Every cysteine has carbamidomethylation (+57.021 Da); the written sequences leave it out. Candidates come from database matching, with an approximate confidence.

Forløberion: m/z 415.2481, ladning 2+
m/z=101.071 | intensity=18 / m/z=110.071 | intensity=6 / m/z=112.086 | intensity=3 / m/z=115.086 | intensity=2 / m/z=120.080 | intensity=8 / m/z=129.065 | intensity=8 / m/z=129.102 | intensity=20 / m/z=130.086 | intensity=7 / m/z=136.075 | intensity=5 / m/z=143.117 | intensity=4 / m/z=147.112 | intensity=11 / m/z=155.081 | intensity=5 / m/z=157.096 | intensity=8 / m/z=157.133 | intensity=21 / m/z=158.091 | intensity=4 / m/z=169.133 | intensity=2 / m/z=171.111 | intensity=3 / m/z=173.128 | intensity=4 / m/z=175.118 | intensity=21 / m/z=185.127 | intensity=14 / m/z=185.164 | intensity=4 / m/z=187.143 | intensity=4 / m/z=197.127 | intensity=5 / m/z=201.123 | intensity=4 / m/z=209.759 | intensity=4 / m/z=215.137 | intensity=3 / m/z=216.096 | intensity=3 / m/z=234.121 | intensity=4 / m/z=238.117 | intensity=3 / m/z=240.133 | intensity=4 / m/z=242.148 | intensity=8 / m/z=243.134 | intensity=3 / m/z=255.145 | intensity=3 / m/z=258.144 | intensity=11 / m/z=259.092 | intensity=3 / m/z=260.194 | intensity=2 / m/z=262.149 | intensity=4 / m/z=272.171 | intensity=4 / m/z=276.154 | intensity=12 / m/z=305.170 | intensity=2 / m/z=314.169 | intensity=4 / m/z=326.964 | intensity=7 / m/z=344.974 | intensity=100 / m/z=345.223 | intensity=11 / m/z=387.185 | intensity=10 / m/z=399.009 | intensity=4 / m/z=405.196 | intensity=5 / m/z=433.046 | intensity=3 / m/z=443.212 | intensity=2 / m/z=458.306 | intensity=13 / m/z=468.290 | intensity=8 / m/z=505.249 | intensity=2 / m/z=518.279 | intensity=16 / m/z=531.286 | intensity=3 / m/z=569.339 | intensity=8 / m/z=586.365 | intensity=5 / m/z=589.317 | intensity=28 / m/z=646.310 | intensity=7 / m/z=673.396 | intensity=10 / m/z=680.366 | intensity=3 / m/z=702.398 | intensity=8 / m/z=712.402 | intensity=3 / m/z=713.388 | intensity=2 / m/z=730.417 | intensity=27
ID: VGSQLGLR
Est. probability: 0.99
Lower-ranked matches: none close
Modifications: none | Chemical formula: C35H64N12O11 | Mass error: -0.1 ppm | Bonds covered: 6 of 7
Annotation: 101.071 -> imm. Q, 112.086 -> imm. R-17, 129.102 -> a2, 157.096 -> b2, 158.091 -> y1-17, 175.118 -> y1, 345.223 -> y3, 458.306 -> y4, 569.339 -> y5-17, 586.365 -> y5, 673.396 -> y6, 712.402 -> y7-18, 713.388 -> y7-17, 730.417 -> y7

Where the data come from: Protein cleavage by trypsin. The mass spectrometer was Q Exactive HF-X.